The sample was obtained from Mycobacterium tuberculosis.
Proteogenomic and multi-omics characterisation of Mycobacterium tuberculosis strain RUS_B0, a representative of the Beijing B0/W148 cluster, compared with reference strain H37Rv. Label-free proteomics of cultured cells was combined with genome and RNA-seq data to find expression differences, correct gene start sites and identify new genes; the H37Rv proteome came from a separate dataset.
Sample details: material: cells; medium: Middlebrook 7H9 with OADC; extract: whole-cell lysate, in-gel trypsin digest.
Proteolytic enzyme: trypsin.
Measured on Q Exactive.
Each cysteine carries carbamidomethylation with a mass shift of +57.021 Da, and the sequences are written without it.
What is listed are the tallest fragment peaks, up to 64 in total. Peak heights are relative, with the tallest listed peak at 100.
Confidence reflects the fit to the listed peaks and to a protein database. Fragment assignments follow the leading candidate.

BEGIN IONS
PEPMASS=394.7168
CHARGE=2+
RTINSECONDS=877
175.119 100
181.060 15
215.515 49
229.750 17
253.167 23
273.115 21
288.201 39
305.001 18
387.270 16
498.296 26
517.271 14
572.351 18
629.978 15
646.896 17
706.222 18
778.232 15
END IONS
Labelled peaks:
y1 175.12
y2 288.20
y4-NH3 498.30
y5 572.35
y3 387.27
Potential peptides:
- ESGQVIR (prob. 99%)
Mods: none | Matched intensity: 47% | Cleavages seen: 4 of 6 | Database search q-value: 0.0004 | Protein: UPF0336 protein Rv0637 (Rv0637, P9WFJ9) | Residues: 158-164 | Taxon: Mycobacterium tuberculosis | Observed mass: 787.419 Da | Order taken from the database: E1-S2, G3-Q4